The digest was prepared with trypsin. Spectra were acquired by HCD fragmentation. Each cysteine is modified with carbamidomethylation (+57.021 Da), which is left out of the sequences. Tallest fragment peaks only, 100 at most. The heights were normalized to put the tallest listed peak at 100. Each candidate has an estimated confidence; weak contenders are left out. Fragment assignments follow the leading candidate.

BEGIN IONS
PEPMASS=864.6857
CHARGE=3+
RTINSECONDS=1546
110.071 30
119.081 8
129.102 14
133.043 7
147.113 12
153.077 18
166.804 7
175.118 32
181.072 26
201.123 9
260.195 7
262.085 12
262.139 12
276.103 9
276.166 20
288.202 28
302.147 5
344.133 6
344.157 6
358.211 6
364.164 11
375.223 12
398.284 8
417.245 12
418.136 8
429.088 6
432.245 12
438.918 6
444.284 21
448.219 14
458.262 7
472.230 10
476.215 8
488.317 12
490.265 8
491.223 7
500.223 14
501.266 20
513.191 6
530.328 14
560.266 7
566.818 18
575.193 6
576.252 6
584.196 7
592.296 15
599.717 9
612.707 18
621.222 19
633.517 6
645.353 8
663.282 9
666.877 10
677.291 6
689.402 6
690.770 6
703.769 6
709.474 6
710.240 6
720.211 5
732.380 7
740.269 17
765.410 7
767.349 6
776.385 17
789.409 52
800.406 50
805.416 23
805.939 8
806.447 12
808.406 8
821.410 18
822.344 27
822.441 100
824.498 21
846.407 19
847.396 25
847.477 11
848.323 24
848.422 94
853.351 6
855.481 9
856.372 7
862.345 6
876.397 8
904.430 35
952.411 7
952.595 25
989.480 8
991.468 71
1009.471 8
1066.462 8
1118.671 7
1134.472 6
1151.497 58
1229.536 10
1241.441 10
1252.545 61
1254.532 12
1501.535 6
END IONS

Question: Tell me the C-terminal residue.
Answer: Arginine, written R.

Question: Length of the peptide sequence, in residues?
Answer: A total of 22 residues.

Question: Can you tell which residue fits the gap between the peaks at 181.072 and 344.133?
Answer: Between the peaks lies a gap of 163.061, matching tyrosine (Y), for which the residue mass is 163.063.

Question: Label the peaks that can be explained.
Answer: y_1 175.118, y_2 288.202, y_3 417.245, y_4 530.328, y_5 645.353, y_6 732.380, y_7 789.409, y_8 904.430, y_9 991.468, y_10 1151.497, y_10^2 576.252, y_11 1252.545, b_1 181.072, b_2 344.133, b_10 1241.441, b_10^2 621.222, y_10-17 1134.472, b_9-17^2 584.196, b_10-17^2 612.707, a_1 153.077, imm. H 110.071, imm. C(cam) 133.043

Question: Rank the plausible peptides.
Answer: (+43.01)-HYCNHNEDAGVTCSDGSDLELR
Conf.: very strong, 99%

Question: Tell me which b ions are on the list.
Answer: b1, b2 and b10.

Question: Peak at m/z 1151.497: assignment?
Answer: The peak at m/z 1151.497 is y_10: the last 10 residues (CSDGSDLELR), charge 1+.

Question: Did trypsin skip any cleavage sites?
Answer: None.